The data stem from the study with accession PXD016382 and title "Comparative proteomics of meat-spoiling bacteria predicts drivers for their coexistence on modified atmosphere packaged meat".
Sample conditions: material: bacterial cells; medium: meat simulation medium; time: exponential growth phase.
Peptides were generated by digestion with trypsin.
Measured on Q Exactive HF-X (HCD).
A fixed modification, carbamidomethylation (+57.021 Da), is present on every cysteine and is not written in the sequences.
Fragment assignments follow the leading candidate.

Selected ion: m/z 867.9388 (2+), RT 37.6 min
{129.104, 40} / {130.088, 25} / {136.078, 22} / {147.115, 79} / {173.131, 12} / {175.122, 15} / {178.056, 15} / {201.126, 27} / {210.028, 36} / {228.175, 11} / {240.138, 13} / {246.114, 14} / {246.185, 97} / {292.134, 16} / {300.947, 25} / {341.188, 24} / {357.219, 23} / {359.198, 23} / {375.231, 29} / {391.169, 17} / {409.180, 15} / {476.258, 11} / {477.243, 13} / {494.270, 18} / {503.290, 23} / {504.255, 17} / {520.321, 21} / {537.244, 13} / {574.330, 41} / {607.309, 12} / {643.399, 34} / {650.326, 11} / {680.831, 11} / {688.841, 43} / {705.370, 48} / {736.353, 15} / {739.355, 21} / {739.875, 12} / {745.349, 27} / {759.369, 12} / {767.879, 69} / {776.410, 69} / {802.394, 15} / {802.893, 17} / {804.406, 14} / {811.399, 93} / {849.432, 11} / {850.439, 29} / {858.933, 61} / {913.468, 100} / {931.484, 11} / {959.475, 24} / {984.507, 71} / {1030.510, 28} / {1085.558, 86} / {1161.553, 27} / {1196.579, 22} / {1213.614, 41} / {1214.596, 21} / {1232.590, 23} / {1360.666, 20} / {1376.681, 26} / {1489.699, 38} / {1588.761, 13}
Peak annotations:
- 129.104: y1-H2O
- 130.088: y1-NH3
- 136.078: Imm-Y
- 147.115: y1
- 173.131: a2
- 201.126: b2
- 228.175: y2-H2O
- 240.138: b3-H2O
- 246.114: internal-SGT
- 246.185: y2
- 292.134: internal-YQ
- 341.188: b4-H2O
- 357.219: y3-H2O
- 359.198: b4
- 375.231: y3
- 409.180: internal-SGTY
- 503.290: y4
- 504.255: b5-H2O
- 574.330: y5
- 607.309: y11 2+
- 650.326: b6
- 680.831: b13 2+
- 688.841: y12 2+
- 705.370: y6
- 736.353: b14-H2O 2+
- 745.349: b14 2+
- 767.879: y14 2+
- 776.410: y7
- 802.394: y15-H2O 2+
- 802.893: y15-NH3 2+
- 804.406: b8-H2O
- 811.399: y15 2+
- 858.933: precursor-H2O 2+
- 913.468: y8
- 959.475: b9
- 984.507: y9
- 1030.510: b10
- 1085.558: y10
- 1161.553: b11
- 1196.579: y11-NH3
- 1213.614: y11
- 1232.590: b12
- 1360.666: b13
- 1376.681: y12
- 1489.699: b14
- 1588.761: b15
Proposed peptide: ISGTYQTAHAMAQEVK
Confidence: high, 99%
Formula: C74H119N21O25S | Mass error: +12.9 ppm | Bond coverage: 14 of 15 | Residues the ladder does not order: G3-T4